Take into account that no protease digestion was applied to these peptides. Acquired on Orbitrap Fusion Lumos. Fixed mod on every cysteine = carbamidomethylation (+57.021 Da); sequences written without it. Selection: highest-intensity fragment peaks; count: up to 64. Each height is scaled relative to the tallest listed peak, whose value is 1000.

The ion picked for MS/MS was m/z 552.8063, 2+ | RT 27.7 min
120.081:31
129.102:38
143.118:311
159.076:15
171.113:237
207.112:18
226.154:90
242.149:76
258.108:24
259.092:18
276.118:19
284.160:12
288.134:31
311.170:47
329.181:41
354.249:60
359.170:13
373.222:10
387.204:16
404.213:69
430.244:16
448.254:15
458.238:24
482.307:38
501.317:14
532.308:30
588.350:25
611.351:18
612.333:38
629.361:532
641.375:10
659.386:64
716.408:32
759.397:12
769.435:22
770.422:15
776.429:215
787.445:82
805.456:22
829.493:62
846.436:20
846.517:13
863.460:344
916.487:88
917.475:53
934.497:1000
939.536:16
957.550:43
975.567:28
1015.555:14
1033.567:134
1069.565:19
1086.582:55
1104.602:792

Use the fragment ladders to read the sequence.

Converting the precursor at m/z 552.8063 (2+) to neutral mass gives 1103.598 Da.

The y series is read from the C-terminus and starts from water plus a proton (19.018):
y2 276.118: +257.100 = a gap (could be A + W, or C(+57.02) + P, or E + Q, in either order)
y3 404.213: +128.095 = K
y4 532.308: +128.095 = K
y5 629.361: +97.053 = P
y6 776.429: +147.068 = F
y7 863.460: +87.031 = S
y8 934.497: +71.037 = A
y9 1033.567: +99.070 = V
Difference between MH+ and the last y ion: 71.04 = A

b series | from N-terminus | start H+ (1.007):
b2 171.113: +170.106 = a gap (could be A + V, or G + L/I, in either order)
b3 242.149: +71.036 = A
b4 329.181: +87.032 = S
b ion 829.493: +500.312 = a gap that this step does not resolve
b ion 957.550: +128.057 = Q
Interval from the last b ion to the full peptide (MH+ less H2O): 129.04 = E

The matched sequence, AVASFPKKQE, has a theoretical mass of 1103.598 Da.

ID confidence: 99%
Matched peaks: [(934.497, "y8"), (1104.602, "precursor"), (629.361, "y5"), (863.460, "y7"), (143.118, "a2"), (171.113, "b2"), (776.429, "y6"), (1033.567, "y9"), (226.154, "int. PK"), (916.487, "y8-H2O"), (242.149, "b3"), (404.213, "y3"), (829.493, "b8"), (354.249, "int. PKK"), (917.475, "y8-NH3"), (311.170, "b4-H2O"), (957.550, "b9"), (329.181, "b4"), (482.307, "int. PKKQ"), (612.333, "y5-NH3"), (120.081, "imm(F)"), (532.308, "y4"), (258.108, "y2-H2O"), (458.238, "b5-H2O"), (846.436, "y7-NH3"), (276.118, "y2"), (259.092, "y2-NH3"), (611.351, "y5-H2O"), (939.536, "b9-H2O"), (159.076, "int. AS"), (1015.555, "y9-H2O"), (501.317, "int. FPKK"), (759.397, "y6-NH3"), (373.222, "int. FPK")]